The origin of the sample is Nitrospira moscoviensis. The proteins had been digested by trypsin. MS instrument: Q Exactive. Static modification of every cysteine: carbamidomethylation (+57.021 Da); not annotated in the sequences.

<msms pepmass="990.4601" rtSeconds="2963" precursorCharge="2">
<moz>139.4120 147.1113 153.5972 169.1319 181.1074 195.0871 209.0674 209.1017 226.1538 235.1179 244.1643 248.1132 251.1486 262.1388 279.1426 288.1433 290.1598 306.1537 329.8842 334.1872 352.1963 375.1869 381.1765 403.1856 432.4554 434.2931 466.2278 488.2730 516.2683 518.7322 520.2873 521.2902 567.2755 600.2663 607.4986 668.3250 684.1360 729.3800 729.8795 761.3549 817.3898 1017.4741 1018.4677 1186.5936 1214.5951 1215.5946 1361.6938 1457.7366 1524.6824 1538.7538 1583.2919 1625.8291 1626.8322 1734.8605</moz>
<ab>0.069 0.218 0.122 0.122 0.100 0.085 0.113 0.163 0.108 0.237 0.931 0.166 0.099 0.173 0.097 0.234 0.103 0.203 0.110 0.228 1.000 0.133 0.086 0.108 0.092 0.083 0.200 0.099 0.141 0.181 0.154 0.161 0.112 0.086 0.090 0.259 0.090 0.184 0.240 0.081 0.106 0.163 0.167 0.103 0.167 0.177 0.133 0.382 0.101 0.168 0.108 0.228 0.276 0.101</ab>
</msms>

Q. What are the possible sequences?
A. HAGHIQDYNYITTGFDK
Certainty: 0.99
Other possibilities: none

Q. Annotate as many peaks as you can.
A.
- y(1), 147.1113
- y(2), 262.1388
- y(4), 466.2278
- y(5), 567.2755
- y(6), 668.3250
- b(2), 209.1017
- b(4), 403.1856
- b(5), 516.2683
- b(9)^2+, 518.7322
- b(10)^2+, 600.2663
- b(3)-H2O, 248.1132
- b(9)-H2O, 1018.4677
- a(2), 181.1074
- a(4), 375.1869
- a(5), 488.2730

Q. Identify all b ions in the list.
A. b2, b4, b5, b9 and b10.

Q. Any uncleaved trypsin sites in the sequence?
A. Count: 0.